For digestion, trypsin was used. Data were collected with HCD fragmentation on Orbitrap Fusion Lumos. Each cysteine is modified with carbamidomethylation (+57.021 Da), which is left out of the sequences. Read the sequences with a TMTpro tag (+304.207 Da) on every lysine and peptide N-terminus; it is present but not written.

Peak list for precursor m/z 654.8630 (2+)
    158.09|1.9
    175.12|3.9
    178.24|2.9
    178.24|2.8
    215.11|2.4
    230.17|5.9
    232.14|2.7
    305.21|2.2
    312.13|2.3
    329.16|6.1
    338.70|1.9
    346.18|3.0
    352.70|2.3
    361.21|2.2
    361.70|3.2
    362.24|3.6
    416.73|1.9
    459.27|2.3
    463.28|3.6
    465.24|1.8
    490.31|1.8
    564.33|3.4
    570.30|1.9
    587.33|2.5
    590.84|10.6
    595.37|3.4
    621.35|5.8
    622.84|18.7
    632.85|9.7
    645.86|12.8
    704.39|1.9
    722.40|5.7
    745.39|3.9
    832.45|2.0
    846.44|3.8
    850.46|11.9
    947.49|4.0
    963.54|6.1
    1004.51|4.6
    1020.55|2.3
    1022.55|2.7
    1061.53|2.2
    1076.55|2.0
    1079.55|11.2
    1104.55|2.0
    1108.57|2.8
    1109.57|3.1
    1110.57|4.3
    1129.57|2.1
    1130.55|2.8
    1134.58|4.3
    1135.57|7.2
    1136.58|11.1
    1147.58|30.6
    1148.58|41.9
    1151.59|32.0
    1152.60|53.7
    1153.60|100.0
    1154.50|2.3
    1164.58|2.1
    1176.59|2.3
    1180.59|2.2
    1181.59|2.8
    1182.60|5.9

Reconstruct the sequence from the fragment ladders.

The precursor ion (m/z 654.8630, charge 2+) has a neutral mass of 1307.711 Da.

Beginning at water plus a proton (19.018), read the y ions from the C-terminus:
y1 175.12: +156.10 = R
y2 232.14: +57.02 = G
y3 346.18: +114.04 = N
y4 459.27: +113.09 = L/I
y5 587.33: +128.06 = Q
y7 745.39: +158.06 = maybe A + S, or G + T; order not shown
y8 846.44: +101.05 = T
y9 947.49: +101.05 = T
Step from the final y ion to the whole peptide (MH+): 361.23 = G with the terminal +304.21

From the N-terminus, the b series, with one proton (1.007) as its origin:
b1 362.24: +361.23 = G with the terminal +304.21
b2 463.28: +101.04 = T
b3 564.33: +101.05 = T
b4 621.35: +57.02 = G
b5 722.40: +101.05 = T
b6 850.46: +128.06 = Q
b7 963.54: +113.08 = L/I
Step from the final b ion to the whole peptide (MH+ - H2O): 327.17 = an unresolved gap

The matched sequence, GTTGTQLNGR, has a theoretical mass of 1307.712 Da. Caveat: nothing in these steps tells L from I.

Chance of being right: 99%
Ions assigned:
175.12  y(1)
232.14  y(2)
346.18  y(3)
459.27  y(4)
587.33  y(5)
745.39  y(7)
846.44  y(8)
947.49  y(9)
362.24  b(1)
463.28  b(2)
564.33  b(3)
621.35  b(4)
722.40  b(5)
850.46  b(6)
963.54  b(7)
158.09  y(1)-NH3
215.11  y(2)-NH3
329.16  y(3)-NH3
570.30  y(5)-NH3
465.24  y(9)-H2O++
704.39  b(5)-H2O
832.45  b(6)-H2O
645.86  prec-H2O++
305.21  cleaved tag